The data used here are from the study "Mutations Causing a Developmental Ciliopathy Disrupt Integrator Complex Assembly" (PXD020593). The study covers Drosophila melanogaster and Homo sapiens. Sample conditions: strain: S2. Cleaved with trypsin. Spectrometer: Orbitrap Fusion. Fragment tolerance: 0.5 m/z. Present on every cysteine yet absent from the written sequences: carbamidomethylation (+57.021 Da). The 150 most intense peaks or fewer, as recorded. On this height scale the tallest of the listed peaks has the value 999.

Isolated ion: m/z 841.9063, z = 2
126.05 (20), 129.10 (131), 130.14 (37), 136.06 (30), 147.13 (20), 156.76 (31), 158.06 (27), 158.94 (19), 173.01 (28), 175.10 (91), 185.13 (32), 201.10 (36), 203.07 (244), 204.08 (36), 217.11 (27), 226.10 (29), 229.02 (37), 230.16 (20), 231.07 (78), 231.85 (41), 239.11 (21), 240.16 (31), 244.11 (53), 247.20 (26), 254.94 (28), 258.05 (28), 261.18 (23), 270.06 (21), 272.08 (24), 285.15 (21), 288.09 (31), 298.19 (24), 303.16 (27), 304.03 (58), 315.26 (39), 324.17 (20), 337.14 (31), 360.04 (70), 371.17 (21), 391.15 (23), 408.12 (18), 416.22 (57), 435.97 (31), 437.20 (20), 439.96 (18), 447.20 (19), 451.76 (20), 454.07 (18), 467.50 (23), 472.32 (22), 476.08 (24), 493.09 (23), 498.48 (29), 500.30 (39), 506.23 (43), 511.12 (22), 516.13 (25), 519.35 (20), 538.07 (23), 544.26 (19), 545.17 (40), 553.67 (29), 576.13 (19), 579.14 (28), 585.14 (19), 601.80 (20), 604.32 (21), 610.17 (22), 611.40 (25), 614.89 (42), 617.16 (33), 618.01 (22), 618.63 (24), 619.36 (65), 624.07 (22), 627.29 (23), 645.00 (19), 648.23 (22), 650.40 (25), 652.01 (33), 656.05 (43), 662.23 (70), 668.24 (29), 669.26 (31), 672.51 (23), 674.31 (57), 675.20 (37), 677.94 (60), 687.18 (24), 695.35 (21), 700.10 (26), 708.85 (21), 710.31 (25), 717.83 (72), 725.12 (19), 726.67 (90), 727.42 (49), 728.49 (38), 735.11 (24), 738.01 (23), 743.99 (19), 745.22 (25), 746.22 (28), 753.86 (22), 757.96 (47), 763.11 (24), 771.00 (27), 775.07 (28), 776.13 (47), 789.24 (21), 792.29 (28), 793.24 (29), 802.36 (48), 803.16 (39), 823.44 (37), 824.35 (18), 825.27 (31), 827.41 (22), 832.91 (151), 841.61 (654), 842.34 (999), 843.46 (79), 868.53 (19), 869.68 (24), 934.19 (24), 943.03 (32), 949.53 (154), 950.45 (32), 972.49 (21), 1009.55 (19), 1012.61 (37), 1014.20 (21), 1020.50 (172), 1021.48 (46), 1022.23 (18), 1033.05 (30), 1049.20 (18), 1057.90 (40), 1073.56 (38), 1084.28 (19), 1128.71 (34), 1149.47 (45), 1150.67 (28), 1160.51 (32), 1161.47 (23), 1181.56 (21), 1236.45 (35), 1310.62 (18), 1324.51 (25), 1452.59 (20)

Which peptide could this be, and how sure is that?
MVESSEAFQEELKR (0.99)

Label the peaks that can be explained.
y1-NH3+ = 158.06; y1+ = 175.10; a2+ = 203.07; b2+ = 231.07; y2-H2O+ = 285.15; y2+ = 303.16; b3+ = 360.04; y3+ = 416.22; b4+ = 447.20; b5-H2O+ = 516.13; y4+ = 545.17; y5+ = 674.31; y12++ = 726.67; y6+ = 802.36; parent-H2O++ = 832.91; y7+ = 949.53; y7+ iso1 = 950.45; b9+ = 1009.55; y8+ = 1020.50; y8+ iso1 = 1021.48; y9+ = 1149.47; y9+ iso1 = 1150.67; y12+ = 1452.59

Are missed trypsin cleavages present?
missed=1; after K13.

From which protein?
Brahma-associated protein 111kD (Bap111, Q9BIW6, Drosophila melanogaster), residues 284 to 297.

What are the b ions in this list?
b2, b3, b4 and b9.